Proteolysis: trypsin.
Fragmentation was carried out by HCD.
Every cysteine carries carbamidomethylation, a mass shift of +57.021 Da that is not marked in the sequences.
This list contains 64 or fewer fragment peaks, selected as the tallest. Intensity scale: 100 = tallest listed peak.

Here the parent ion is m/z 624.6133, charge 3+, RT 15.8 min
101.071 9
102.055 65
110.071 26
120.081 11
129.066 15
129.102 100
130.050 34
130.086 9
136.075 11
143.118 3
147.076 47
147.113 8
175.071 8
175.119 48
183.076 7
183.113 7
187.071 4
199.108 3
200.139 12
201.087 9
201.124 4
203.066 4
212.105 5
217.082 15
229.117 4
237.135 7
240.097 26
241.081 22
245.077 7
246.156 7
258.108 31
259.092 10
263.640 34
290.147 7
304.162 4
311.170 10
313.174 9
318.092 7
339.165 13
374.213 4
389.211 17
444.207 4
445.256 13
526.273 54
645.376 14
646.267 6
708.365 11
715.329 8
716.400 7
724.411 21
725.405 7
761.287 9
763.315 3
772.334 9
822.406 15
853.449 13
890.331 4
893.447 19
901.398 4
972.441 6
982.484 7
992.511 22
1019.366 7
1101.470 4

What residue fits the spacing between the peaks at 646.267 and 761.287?
Between the peaks lies a gap of 115.020, matching aspartate (D), for which the residue mass is 115.027.

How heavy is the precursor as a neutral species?
1870.818 Da, obtained as 3 × (m/z − 1.00728).

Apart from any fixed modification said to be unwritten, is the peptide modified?
Yes. The peptide carries the following: acetylation on the N-terminus.

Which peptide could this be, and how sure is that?
[Acetyl]-SAKDSDDEEEVVHVDR, 0.99

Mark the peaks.
102.055 -> a1; 526.273 -> y4; 175.119 -> y1; 263.640 -> y4²⁺; 130.050 -> b1; 110.071 -> immonium H; 241.081 -> internal EE-H2O; 724.411 -> y6; 389.211 -> y3; 217.082 -> internal DE-CO; 853.449 -> y7; 200.139 -> internal AK; 259.092 -> internal EE; 311.170 -> b3-H2O; 313.174 -> y5²⁺; 772.334 -> y13²⁺; 201.087 -> b2; 761.287 -> b7; 175.071 -> internal DS-CO; 290.147 -> y2; 318.092 -> internal DSD; 1019.366 -> b9; 982.484 -> y8; 237.135 -> internal VH; 183.076 -> b2-H2O; 245.077 -> internal DE; 646.267 -> b6; 201.124 -> internal EV-CO; 444.207 -> b4; 890.331 -> b8; 203.066 -> internal DS; 229.117 -> internal EV; 763.315 -> y13-H2O²⁺